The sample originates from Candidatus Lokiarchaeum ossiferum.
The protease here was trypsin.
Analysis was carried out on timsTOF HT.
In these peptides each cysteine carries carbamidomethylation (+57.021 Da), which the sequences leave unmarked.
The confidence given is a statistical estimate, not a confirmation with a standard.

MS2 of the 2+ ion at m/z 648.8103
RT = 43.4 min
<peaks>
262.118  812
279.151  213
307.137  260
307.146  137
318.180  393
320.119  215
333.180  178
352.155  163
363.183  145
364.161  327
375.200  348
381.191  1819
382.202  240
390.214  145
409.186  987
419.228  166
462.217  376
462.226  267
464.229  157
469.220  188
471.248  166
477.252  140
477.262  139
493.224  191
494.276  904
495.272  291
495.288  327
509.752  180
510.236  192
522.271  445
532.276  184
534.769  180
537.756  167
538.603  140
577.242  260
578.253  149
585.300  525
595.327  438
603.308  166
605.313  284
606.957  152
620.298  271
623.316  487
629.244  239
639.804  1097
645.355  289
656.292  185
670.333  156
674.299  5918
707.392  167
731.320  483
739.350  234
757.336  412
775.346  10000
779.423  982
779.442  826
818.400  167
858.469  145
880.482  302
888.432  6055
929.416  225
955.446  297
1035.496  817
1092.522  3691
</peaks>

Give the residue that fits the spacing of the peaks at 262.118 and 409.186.
For a gap of 147.068, the match is phenylalanine (F), with residue mass 147.068.

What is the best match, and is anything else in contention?
GFGFITPDEGEK
P(correct): 0.99
Runners-up: nothing close

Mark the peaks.
262.12 is b3, 318.18 is int GFI, 333.18 is y3, 381.19 is a4, 409.19 is b4, 419.23 is int GFIT, 462.22 is y4, 494.28 is a5, 522.27 is b5, 537.76 is y10-18^2, 577.24 is y5, 595.33 is a6, 605.31 is b6-18, 620.30 is y11^2, 623.32 is b6, 639.80 is parent-18^2, 656.29 is y6-18, 674.30 is y6, 757.34 is y7-18, 775.35 is y7, 888.43 is y8, 1035.50 is y9, 1092.52 is y10

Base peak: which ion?
m/z 775.346 is identified as y7, representing the last 7 residues (TPDEGEK), charge 1+.